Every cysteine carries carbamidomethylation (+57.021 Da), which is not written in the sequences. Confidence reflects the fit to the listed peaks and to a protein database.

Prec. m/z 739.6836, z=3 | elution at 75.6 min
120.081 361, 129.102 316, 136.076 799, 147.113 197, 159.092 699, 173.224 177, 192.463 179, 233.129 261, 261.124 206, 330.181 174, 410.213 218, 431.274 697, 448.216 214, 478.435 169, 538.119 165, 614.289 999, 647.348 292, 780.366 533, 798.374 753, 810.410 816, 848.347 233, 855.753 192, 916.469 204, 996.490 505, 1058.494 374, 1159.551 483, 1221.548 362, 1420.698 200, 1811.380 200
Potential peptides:
1. (+43.01)-REGIDPSPYYWYTDQRK 70%
Neutral mass: 2216.029 Da
Annotated peaks:
| m/z | ion |
|---|---|
| 129.102 | y1-18 |
| 136.076 | imm. Y |
| 147.113 | y1 |
| 159.092 | imm. W |
| 233.129 | internal PY-28 |
| 261.124 | internal PY |
| 431.274 | y3 |
| 448.216 | b8^2+ |
| 614.289 | b5 |
| 647.348 | y5 |
| 780.366 | b7-18 |
| 798.374 | b7 |
| 810.410 | y6 |
| 996.490 | y7 |
| 1058.494 | b9 |
| 1159.551 | y8 |
| 1221.548 | b10 |

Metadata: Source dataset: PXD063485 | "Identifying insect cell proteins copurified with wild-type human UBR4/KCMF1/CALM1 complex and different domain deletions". Sample from Trichoplusia ni. Human UBR4/KCMF1/CALM1 E4 ubiquitin ligase complexes (wild type and deletions of the KCMF1 ZZ-DZB domain, the UBR4 BS2 domain or the UBR4 UBL domain) were purified from insect cells. LC-MS identified insect proteins that copurify with the complexes, looking for proteins lost on domain deletion. Digests with three proteases were used to map the native N-termini of the copurified proteins. Each run is a combined search result covering several complex variants. Sample conditions: strain: High Five cells; material: purified recombinant human UBR4/KCMF1/CALM1 complex with copurified insect proteins; extract: HisTrap affinity and size-exclusion purification. The proteins underwent trypsin digestion. Mass spectrometer: Orbitrap Exploris 480. Fragmentation method: HCD.